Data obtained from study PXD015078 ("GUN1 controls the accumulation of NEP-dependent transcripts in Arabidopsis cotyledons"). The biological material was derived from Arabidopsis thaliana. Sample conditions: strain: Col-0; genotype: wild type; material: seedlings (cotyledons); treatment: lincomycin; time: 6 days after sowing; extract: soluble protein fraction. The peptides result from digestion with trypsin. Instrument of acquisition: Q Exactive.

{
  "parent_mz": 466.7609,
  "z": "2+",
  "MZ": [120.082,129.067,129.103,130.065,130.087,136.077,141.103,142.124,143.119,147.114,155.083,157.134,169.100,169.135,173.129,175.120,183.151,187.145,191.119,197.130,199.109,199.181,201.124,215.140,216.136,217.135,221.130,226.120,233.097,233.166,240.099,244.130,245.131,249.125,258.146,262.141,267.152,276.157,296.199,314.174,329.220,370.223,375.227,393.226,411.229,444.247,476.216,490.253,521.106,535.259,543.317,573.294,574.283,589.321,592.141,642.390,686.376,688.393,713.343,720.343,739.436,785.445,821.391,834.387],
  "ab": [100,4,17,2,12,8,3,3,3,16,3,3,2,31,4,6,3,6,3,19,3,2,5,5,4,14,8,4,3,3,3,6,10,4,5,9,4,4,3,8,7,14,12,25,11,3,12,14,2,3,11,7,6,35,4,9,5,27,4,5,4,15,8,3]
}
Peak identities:
  147.114 y1 +K
  262.141 y2 +S(fo)
  375.227 y3 +L
  490.253 y4 +D
  589.321 y5 +V
  688.393 y6 +V
  785.445 y7 +P
  393.226 y7^2+
  245.131 b2 +FP
  129.103 y1-18
  130.087 y1-17
  244.130 y2-18
  217.135 a2
  169.135 int. PV-28
  197.130 int. PV
  296.199 int. PVV
  314.174 int. VVD
  411.229 int. PVVD
  120.082 imm(F)
Matches:
#1 FPVVDLS(fo)K	probable
Elemental formula: C44H69N9O13 | Theoretical neutral mass: 931.5015 Da | Precursor mass error: +6.2 ppm | Bonds covered: 7 of 7 | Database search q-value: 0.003 | Neutral mass: 931.507 Da | Order taken from the database: none